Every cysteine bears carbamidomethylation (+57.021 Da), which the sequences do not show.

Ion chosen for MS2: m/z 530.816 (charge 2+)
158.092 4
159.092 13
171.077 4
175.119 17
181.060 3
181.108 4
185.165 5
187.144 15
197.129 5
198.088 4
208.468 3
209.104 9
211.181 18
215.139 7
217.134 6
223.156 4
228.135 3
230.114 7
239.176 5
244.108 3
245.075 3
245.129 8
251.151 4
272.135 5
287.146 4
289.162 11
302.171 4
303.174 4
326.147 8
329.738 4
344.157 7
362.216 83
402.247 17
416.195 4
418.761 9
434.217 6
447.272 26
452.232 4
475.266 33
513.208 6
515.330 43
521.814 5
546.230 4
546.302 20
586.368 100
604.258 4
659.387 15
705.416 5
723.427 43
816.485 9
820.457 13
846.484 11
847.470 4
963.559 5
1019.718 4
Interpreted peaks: {"y1-NH3": 158.092, "y1": 175.119, "int HA-CO": 181.108, "a2": 197.129, "int HA": 209.104, "int IH-CO": 223.156, "int LN": 228.135, "int IH": 251.151, "y2-NH3": 272.135, "y2": 289.162, "y6²⁺": 362.216, "y3": 402.247, "y7²⁺": 418.761, "a4": 447.272, "b4": 475.266, "y4": 515.330, "p-H2O²⁺": 521.814, "b5": 546.302, "y5": 586.368, "b6": 659.387, "y6": 723.427}
Peptide: (pyro)-QLIHALLNR
Assignment confidence: 99%
Could also be: nothing close
Modifications: cyclisation to pyroglutamate on the N-terminus | Chemical formula: C48H81N15O12 | Bond coverage: 7 of 8 | Order not fixed by the main ion series: Q1-L2

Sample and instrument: organism=Nicotiana benthamiana. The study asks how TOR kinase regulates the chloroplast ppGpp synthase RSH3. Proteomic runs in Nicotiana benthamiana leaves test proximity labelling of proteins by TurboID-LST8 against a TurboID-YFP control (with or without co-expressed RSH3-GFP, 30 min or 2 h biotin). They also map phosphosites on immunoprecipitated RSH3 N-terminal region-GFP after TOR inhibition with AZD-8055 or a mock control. Recorded for this sample: material: leaf; treatment: biotin labelling; time: 30 min; extract: streptavidin enrichment of biotinylated proteins. Protein digestion was performed with trypsin. For these measurements the instrument was Q Exactive and fragmentation was done by HCD.